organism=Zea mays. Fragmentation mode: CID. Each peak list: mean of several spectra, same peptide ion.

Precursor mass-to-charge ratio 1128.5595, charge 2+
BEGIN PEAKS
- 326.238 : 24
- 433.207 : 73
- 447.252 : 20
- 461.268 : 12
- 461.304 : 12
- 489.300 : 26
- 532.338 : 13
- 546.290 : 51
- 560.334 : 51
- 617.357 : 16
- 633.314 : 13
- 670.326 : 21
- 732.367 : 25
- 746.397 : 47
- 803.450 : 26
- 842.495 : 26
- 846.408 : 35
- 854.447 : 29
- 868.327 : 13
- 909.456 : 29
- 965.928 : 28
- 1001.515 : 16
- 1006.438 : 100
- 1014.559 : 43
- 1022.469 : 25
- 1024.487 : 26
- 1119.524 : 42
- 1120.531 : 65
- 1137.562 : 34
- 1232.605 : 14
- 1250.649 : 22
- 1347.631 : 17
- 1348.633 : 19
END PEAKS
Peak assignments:
ion	m/z
y8	1006.438
y4	433.207
y5	546.290
b5	560.334
b7	746.397
y9	1119.524
y7	846.408
b10	1137.562
b8	909.456
y16²⁺	965.928
b9	1024.487
b4	489.300
y6	732.367
y17²⁺	1022.469
b3	326.238
b11	1250.649
y11+i	1348.633
y11	1347.631
b6	617.357
y10	1232.605
a5	532.338
int. LIYA	461.268
a4	461.304
Top hit: VLIYAGEYDLIC(cam)NWLGNSR (99%)
Molecular formula: C102H154N26O30S
Calculated monoisotopic mass: 2255.1045 Da
Backbone bonds with an ion: 14 of 18
Residues the ladder does not order: V1-L2, G16-R19